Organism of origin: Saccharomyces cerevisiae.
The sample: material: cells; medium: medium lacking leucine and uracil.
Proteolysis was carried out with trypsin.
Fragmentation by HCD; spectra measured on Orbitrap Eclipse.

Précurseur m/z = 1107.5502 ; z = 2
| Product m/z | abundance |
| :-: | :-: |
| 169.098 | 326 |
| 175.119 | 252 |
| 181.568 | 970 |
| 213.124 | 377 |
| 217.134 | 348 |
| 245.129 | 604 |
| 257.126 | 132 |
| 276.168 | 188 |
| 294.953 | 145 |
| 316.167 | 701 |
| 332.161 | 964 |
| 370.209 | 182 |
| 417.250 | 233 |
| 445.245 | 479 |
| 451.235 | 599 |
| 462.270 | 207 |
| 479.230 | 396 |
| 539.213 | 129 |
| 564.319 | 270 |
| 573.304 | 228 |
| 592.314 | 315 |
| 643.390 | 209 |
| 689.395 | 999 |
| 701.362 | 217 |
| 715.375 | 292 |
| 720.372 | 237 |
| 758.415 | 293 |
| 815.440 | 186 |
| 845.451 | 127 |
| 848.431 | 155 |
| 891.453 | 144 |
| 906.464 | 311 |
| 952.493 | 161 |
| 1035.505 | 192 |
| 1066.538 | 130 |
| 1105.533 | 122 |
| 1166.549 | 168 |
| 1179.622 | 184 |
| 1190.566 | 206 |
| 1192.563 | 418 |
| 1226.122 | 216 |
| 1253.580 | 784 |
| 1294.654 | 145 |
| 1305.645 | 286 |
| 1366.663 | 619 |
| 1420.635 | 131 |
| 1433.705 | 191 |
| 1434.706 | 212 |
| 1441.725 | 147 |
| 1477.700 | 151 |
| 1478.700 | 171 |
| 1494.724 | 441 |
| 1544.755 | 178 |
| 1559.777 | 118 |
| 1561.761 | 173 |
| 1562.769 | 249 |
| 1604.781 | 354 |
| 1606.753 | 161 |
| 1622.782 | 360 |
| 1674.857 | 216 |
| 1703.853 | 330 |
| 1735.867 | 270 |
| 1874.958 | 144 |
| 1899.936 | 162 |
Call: FPAYLQQLSM(ox)ESNGK(ac)SVTR
Match probability: 99%
Modified residues: oxidation on M10 and acetylation on K15
Elemental formula: C96H152N26O32S
Monoisotopic mass: 2213.0787 Da
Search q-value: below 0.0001
Precursor neutral mass: 2213.086 Da
Fragment annotation:
689.40 → y6+
332.16 → internal PAY
1253.58 → y11+
316.17 → b3+
1366.66 → y12+
245.13 → b2+
451.24 → a4+
445.25 → y4-NH3+
1494.72 → y13+
479.23 → b4+
1622.78 → y14+
1604.78 → y14-H2O+
217.13 → a2+
169.10 → internal PA
592.31 → b5+
1735.87 → y15+
564.32 → a5+
175.12 → y1+
720.37 → b6+
573.30 → internal PAYLQ
701.36 → internal PAYLQQ
462.27 → y4+
276.17 → y2+
370.21 → internal LQQ
1478.70 → y13-NH3+ isotope
1166.55 → y10+
848.43 → b7+
1477.70 → y13-NH3+
257.13 → internal QQ